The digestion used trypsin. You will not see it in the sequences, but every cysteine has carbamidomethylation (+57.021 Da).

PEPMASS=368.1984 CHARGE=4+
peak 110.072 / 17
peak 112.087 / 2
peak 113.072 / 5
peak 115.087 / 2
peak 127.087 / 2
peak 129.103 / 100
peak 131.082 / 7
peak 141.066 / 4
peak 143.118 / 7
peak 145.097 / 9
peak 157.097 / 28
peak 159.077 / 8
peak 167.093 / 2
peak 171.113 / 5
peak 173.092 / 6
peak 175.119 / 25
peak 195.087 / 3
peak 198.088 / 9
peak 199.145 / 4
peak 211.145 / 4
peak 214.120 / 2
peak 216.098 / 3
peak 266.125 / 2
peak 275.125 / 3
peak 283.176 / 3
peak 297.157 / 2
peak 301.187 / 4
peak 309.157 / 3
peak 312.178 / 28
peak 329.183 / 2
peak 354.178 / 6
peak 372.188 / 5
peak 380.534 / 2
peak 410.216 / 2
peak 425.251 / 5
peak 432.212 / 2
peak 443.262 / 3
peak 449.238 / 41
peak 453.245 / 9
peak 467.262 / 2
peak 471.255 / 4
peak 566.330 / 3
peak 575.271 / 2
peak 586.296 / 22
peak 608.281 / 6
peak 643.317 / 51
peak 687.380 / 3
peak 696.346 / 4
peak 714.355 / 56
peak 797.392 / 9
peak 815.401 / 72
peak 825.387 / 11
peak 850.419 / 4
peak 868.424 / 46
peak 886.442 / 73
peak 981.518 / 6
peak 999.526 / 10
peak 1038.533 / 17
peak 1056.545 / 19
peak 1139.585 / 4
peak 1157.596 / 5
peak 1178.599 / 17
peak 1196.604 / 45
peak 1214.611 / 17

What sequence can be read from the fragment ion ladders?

At charge 4+, a precursor m/z of 368.1984 gives a neutral mass of 1468.764 Da.

y series, C-terminal end first, starting from the mass of water plus a proton (19.018):
y1 175.119: +156.101 = R
y2 312.178: +137.059 = H
y3 449.238: +137.060 = H
y4 586.296: +137.058 = H
y5 643.317: +57.021 = G
y6 714.355: +71.038 = A
y7 815.401: +101.046 = T
y8 886.442: +71.041 = A
y9 999.526: +113.084 = L/I
y10 1056.545: +57.019 = G
y11 1157.596: +101.051 = T
y12 1214.611: +57.015 = G
Interval from the last y ion to the full peptide (MH+): 255.16 = a gap that could be R + V

The b ladder begins at 1.007 (a proton) and is read from the N-terminus:
b 157.097: +156.090 = a gap that could be R, or G + V
b 471.255: +314.158 = a gap that could be K + W

Across the two ladders, b 157.097 to the complement of y 1214.611: 99.07 = V

From these steps alone: {156.090}VGTGLATAGHHHR. I and L are not distinguished.

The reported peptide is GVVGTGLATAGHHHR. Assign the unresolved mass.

GV accounts for the 156.090 gap (calc. 156.090).
The peptide's calculated mass is 1468.765 Da.

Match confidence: 0.99
Peak assignments: y1 175.119, y2 312.178, y3 449.238, y4 586.296, y5 643.317, y6 714.355, y7 815.401, y8 886.442, y9 999.526, y10 1056.545, y11 1157.596, y12 1214.611, b2 157.097, b6 471.255, y3-NH3 432.212, y7-H2O 797.392, y8-H2O 868.424, y9-H2O 981.518, y10-H2O 1038.533, y11-H2O 1139.585, y12-H2O 1196.604, b6-H2O 453.245, b7-H2O 566.330, a2 129.103, a6 443.262, internal-GT-CO 131.082, internal-GT-H2O 141.066, internal-GL-CO 143.118, internal-AT-CO 145.097, internal-GT 159.077, internal-GH-CO 167.093, internal-GL 171.113, internal-AT 173.092, internal-GH 195.087, internal-GTG-H2O 198.088, internal-VV 199.145, internal-GTG 216.098, internal-AGH 266.125, internal-HH 275.125, internal-GTGL 329.183, immonium H 110.072, immonium R-NH3 112.087